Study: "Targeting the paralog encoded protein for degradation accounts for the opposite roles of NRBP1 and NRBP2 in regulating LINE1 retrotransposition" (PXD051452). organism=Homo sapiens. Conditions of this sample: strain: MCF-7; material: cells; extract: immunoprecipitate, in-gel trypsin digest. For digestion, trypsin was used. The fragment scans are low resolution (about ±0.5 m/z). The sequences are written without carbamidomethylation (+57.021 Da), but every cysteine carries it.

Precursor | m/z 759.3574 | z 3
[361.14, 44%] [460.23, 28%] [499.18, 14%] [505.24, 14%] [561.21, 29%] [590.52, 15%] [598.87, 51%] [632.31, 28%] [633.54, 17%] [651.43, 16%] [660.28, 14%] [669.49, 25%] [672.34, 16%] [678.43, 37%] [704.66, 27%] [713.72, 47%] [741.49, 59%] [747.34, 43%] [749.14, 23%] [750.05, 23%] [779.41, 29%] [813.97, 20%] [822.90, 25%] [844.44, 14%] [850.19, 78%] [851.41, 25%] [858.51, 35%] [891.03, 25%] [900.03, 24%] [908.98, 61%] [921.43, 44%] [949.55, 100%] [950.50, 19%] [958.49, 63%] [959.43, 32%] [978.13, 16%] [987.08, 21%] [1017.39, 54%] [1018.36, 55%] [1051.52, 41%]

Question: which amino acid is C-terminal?
It is arginine (R).

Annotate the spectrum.
mz,ion
361.14,y3
460.23,y4
561.21,y5
632.31,y6
779.41,y7
850.19,y8
921.43,y9
505.24,b11 2+
678.43,b15 2+
713.72,b16 2+
749.14,b17 2+
822.90,b18 2+
858.51,b19 2+
908.98,b20 2+
958.49,b21 2+
987.08,b22 2+
1051.52,b23 2+
813.97,b18-H2O 2+
900.03,b20-H2O 2+
949.55,b21-H2O 2+
978.13,b22-H2O 2+
590.52,b13-H2O 2+ or y12 2+

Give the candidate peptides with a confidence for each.
TRPEDGGPGAASTSAAAM[Oxidation]ATVGER
Probability correct: 99%
Other candidates: none

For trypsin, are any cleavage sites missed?
Zero missed sites.